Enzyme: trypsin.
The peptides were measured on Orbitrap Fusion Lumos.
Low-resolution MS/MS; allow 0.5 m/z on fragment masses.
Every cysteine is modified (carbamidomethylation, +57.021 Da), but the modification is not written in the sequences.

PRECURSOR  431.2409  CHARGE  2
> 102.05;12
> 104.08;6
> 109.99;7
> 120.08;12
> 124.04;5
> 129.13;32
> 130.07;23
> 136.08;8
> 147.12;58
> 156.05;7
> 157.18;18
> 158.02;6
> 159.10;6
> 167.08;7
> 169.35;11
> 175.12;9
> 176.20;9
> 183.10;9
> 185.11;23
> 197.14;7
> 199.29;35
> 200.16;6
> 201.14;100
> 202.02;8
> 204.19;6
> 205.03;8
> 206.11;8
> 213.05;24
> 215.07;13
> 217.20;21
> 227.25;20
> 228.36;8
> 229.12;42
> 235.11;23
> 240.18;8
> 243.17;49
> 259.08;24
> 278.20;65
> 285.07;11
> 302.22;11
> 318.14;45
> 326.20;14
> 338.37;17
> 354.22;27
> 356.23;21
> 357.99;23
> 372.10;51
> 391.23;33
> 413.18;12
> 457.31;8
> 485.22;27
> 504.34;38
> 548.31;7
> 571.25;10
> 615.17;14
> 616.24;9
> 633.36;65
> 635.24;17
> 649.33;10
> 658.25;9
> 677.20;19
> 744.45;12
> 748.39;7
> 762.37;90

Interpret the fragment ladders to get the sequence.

Precursor at m/z 431.2409 and 2+, hence neutral mass 860.467 Da.

Reading the y ions from the C-terminus, with water plus a proton (19.018) as the start:
y1 147.12: +128.10 = K/Q
y2 278.20: +131.08 = M
y3 391.23: +113.03 = L/I
y4 504.34: +113.11 = L/I
y5 633.36: +129.02 = E
y6 762.37: +129.01 = E
From the last y ion to the whole peptide (MH+): 99.10 = V

With a calculated mass of 860.468 Da, VEELLMK is the matched peptide. The masses do not tell L from I or K from Q, so that choice is not read from the ladders.

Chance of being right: 0.99
Labelled peaks: 104.08 [Imm-M], 129.13 [y1-18], 147.12 [y1], 201.14 [a2], 229.12 [b2], 278.20 [y2], 391.23 [y3], 504.34 [y4], 633.36 [y5], 762.37 [y6]